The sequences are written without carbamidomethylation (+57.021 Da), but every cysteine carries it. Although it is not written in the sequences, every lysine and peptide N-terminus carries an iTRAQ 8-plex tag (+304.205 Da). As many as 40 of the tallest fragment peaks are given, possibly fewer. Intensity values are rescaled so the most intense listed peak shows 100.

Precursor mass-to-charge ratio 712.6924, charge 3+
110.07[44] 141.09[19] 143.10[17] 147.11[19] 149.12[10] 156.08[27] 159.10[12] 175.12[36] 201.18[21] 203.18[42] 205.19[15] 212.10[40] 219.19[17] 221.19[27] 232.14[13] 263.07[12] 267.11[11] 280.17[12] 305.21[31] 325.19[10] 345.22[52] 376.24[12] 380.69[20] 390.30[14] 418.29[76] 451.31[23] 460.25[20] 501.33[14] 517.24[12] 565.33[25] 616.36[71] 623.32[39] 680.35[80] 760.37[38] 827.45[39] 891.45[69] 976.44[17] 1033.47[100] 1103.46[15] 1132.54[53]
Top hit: IM[+15.9949]DPNIVGSEHYDVAR, near certain, 99%
Modified residues: oxidation on M2
Chemical formula: C85[13C]7H146N25[15N]O30S
Monoisotopic mass: 2135.0624 Da
Bonds covered: 11 of 15
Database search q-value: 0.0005
Stretches of unproven order: P4-N5, G8-E10, V14-A15
Labelled peaks: 110.07 immonium H | 175.12 y1 | 212.10 int(PN) | 263.07 int(M[+15.9949]D) | 267.11 int(EH) | 325.19 int(PNI) | 345.22 y3 | 380.69 y6²⁺ | 390.30 a1 | 418.29 b1 | 460.25 y4 | 517.24 y9²⁺ | 565.33 b2 | 616.36 b3-CH4SO | 623.32 y5 | 680.35 b3 | 760.37 y6 | 827.45 b5-CH4SO | 891.45 b5 | 1033.47 y9 | 1132.54 y10

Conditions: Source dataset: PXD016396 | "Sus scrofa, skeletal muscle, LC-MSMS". Material from Sus scrofa domesticus was analysed. Muscle lysed in SDS/urea buffer with PMSF, reduced with TCEP, alkylated with iodoacetamide, trypsin digested, iTRAQ 8-plex labelled, pooled and fractionated; nano-LC-MS/MS on an Orbitrap instrument. Sample details: run type: fraction series; strain: Duroc x Landrace x Large White crossbred; material: longissimus dorsi skeletal muscle; multiplexed diets: control (1.31% lysine), lysine deficiency (0.83% lysine), lysine rescue, pooled reference; fraction: 10. Digestion of the proteins employed trypsin. The mass spectrometer used was Orbitrap Fusion, with HCD as the fragmentation method.